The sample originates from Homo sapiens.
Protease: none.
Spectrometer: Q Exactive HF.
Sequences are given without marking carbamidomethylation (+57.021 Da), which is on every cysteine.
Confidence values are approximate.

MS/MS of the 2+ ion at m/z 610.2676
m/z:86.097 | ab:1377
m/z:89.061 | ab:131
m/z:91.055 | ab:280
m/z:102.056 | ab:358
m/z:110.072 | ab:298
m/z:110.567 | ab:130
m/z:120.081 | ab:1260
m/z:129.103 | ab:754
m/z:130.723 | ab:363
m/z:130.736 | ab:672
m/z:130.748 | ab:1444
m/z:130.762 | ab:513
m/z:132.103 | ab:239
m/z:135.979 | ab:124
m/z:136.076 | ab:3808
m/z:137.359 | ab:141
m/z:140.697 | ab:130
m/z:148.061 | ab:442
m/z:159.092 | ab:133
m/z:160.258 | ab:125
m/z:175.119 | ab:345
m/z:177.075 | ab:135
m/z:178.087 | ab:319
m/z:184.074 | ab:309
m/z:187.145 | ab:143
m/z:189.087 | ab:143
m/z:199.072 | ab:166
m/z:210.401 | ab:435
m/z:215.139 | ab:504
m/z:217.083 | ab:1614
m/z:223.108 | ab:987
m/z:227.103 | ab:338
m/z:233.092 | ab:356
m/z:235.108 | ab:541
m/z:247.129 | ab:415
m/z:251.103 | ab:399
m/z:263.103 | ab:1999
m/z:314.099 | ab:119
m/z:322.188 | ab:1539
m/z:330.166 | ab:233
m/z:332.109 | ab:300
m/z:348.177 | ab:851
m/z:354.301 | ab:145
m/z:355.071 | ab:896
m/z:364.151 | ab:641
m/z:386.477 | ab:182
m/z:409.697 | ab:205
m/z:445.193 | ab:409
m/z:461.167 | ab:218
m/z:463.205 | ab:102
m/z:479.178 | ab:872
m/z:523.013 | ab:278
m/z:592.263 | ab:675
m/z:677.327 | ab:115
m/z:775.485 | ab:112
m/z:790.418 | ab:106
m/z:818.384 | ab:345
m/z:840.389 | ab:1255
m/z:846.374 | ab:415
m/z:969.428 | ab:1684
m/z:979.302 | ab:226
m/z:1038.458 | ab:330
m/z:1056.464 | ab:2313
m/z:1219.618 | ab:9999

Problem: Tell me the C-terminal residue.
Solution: E (glutamate).

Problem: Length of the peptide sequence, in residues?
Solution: Length: 9 residues.

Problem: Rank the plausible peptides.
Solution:
1. YSEYRFPEE (very high)

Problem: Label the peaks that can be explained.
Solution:
* 102.056 = immonium E
* 120.081 = immonium F
* 136.076 = immonium Y
* 148.061 = y1
* 223.108 = a2
* 233.092 = b2-H2O
* 251.103 = b2
* 330.166 = y5-H2O^2
* 677.327 = y5
* 818.384 = a6
* 840.389 = y6
* 846.374 = b6
* 969.428 = y7
* 1038.458 = y8-H2O
* 1056.464 = y8

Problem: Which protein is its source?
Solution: Elongation factor 1-gamma (EEF1G, P26641), residues 323 to 331.

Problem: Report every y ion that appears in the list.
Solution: y1, y5, y6, y7 and y8.